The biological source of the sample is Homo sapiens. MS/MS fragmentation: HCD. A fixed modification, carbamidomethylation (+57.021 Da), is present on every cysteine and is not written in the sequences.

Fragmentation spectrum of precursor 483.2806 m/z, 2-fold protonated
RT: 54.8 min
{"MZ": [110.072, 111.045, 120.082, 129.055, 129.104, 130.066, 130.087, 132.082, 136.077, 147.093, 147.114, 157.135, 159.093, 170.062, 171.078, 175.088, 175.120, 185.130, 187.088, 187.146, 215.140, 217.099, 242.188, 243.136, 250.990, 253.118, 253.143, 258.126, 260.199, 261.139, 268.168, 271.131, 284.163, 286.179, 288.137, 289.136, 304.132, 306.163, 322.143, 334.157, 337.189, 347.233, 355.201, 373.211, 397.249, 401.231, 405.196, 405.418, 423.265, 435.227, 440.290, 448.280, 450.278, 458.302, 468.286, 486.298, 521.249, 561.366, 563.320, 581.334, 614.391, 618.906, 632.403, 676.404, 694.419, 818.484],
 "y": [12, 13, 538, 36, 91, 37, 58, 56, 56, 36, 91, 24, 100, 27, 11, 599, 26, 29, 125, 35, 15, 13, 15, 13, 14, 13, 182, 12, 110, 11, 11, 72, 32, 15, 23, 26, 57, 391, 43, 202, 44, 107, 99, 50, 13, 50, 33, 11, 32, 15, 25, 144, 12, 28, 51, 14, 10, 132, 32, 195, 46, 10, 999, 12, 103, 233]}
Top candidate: FWALTSLK, probability 99%
Elemental formula: C48H72N10O11
Monoisotopic mass: 964.5382 Da
Mass error: +8.7 ppm
Explained intensity: 61%
Source protein: Serine/threonine-protein kinase 35 (STK35, Q8TDR2)
Protein's organism: Homo sapiens
Observed mass: 964.547 Da
Order not shown by the fragments: none
Fragment ions:
120.082	imm. F
129.104	y1-H2O
130.087	y1-NH3
147.114	y1
157.135	internal AL-CO
159.093	imm. W
185.130	internal AL
187.146	internal LT-CO
215.140	internal LT
242.188	y2-H2O
258.126	internal WA
260.199	y2
268.168	internal ALT-H2O
286.179	internal ALT
306.163	a2
334.157	b2
347.233	y3
373.211	internal ALTS
401.231	y7-NH3++
405.196	b3
448.280	y4
561.366	y5
614.391	y6-H2O
632.403	y6
818.484	y7